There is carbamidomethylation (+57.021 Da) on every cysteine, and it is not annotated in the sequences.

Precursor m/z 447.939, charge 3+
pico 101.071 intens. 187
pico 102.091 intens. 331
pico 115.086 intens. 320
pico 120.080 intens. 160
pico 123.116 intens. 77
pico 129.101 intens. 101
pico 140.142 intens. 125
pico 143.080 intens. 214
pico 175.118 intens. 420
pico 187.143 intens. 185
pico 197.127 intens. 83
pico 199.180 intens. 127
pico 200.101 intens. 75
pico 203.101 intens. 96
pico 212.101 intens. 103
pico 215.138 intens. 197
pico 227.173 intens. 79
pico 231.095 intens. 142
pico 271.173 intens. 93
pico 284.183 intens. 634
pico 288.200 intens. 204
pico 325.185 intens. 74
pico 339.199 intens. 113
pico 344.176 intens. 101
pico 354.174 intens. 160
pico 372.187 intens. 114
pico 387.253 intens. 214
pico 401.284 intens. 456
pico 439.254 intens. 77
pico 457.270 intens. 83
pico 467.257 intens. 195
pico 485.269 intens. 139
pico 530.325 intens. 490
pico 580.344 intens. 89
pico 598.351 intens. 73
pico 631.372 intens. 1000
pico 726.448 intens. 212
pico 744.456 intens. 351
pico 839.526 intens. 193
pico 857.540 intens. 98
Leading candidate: AAQTLLLTELIR (prob. 90%)
Modified residues: none
Formula: C60H108N16O18
Theoretical neutral mass: 1340.8028 Da
Intensity explained: 75%
Bonds covered: 9 of 11
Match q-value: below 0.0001
Protein: NADH dehydrogenase [ubiquinone] iron-sulfur protein 8, mitochondrial (ndufs8a, Q6P0T0)
Residues: 55-66
Protein's organism: Danio rerio
Order not fixed by the main ion series: Q3-T4
Matched peaks: 631.372: y5, 530.325: y4, 401.284: y3, 175.118: y1, 744.456: y6, 115.086: a2, 143.080: b2, 726.448: y6-H2O, 288.200: y2, 215.138: internal-TL, 467.257: b5-H2O, 839.526: y7-H2O, 101.071: imm. Q, 187.143: internal-TL-CO, 354.174: b4-H2O, 231.095: internal-TE, 485.269: b5, 199.180: internal-LL-CO, 372.187: b4, 344.176: internal-LTE, 857.540: y7, 203.101: internal-TE-CO, 271.173: y2-NH3, 580.344: b6-H2O, 197.127: internal-TL-H2O, 457.270: a5, 227.173: internal-LL, 200.101: internal-AQ, 598.351: b6

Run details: Origin (species): Danio rerio. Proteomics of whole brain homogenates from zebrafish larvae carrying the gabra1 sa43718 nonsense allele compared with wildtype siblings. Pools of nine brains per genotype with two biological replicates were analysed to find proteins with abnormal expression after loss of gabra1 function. Recorded for this sample: material: whole brain homogenate. The protease used was trypsin. Analysis was carried out on Q Exactive.